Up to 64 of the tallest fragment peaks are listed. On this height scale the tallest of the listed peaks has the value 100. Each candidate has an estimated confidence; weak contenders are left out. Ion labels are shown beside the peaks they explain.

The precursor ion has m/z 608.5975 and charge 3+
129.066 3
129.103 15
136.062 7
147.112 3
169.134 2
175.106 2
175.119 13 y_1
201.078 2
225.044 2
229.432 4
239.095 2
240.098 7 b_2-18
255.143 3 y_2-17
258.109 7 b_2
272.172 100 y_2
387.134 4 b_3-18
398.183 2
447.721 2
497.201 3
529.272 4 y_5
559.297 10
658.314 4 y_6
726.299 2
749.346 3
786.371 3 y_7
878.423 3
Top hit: EQM(+15.99)NRS(+79.97)PVQEAADPR
Confidence in the match: 90%
PTMs: oxidation on M3 and phosphorylation on S6; Chemical formula: C69H115N24O30PS; Calculated mass: 1822.7669 Da; Precursor error: +2.1 ppm; Bonds covered: 6 of 14; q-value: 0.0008; Order not fixed by the main ion series: E1-Q2, M3-V8, A11-D13

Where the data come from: The sample material stems from Caenorhabditis elegans. The digestion used trypsin. Note that the data were acquired on Q Exactive HF with HCD fragmentation.